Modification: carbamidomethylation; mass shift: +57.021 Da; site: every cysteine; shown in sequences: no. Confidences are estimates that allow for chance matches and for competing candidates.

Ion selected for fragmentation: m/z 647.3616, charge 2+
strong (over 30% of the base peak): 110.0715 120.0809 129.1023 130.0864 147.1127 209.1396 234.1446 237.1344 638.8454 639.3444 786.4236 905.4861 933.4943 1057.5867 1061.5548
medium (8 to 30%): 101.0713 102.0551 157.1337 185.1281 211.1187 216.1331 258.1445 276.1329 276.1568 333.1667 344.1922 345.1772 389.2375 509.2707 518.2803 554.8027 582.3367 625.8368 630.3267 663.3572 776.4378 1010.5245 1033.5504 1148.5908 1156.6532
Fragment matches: 147.11 y1 | 276.16 y2 | 389.24 y3 | 518.28 y4 | 1057.59 y9 | 1156.65 y10 | 237.13 b2 | 663.36 b6 | 776.44 b7 | 905.49 b8 | 129.10 y1-H2O | 130.09 y1-NH3 | 258.14 y2-H2O | 333.17 b3-H2O | 209.14 a2 | 638.85 precursor-NH3++ | 157.13 int AL-CO | 185.13 int AL | 101.07 imm. Q | 102.06 imm. E | 110.07 imm. H | 639.34 precursor-NH3++ M+1
Leading candidate: HVNQALIELEK - high
Formula: C57H96N16O18; Precursor mass error: -0.2 ppm; Share of listed intensity explained: 66%; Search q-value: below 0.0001; Taxon: Nematostella vectensis; Order not shown by the fragments: N3-L6

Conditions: Sample species: Nematostella vectensis. enzyme=trypsin. Precursors were fragmented using HCD; instrument: Q Exactive.